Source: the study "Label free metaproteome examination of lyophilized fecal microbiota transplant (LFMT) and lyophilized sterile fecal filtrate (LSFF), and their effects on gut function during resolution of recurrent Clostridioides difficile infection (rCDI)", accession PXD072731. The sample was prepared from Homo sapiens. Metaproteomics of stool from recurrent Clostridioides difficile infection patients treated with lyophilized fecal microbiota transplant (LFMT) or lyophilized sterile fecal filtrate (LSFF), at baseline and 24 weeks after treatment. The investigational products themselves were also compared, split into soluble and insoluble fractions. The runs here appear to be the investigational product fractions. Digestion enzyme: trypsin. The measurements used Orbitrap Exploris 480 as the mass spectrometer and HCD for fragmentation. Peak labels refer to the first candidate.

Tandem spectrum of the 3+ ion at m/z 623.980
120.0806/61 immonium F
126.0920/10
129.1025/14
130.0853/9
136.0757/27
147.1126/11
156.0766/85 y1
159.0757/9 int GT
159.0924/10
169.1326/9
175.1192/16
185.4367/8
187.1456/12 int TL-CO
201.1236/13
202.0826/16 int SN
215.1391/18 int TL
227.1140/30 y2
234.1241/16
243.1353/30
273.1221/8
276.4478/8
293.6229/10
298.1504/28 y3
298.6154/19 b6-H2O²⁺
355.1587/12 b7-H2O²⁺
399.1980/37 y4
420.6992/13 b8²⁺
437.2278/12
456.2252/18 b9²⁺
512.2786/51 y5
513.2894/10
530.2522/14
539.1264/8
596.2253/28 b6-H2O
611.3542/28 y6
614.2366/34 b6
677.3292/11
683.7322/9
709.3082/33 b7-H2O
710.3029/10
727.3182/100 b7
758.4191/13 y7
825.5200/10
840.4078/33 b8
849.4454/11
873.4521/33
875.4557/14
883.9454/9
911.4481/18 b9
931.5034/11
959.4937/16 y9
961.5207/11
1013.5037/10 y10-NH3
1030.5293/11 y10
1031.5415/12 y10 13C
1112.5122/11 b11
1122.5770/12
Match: HTC(+57.02)GGTLIASNFVLTAAH
ID confidence: 99%
PTMs: carbamidomethylation on C3 | Chemical formula: C81H128N24O25S | Calculated mass: 1868.9203 Da | Intensity explained: 66% | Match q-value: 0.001 | Source protein: Chymotrypsin-C (CTRC, Q99895) | Residues: 57-74 | Precursor neutral mass: 1868.918 Da | Specificity: one end was not made by the enzyme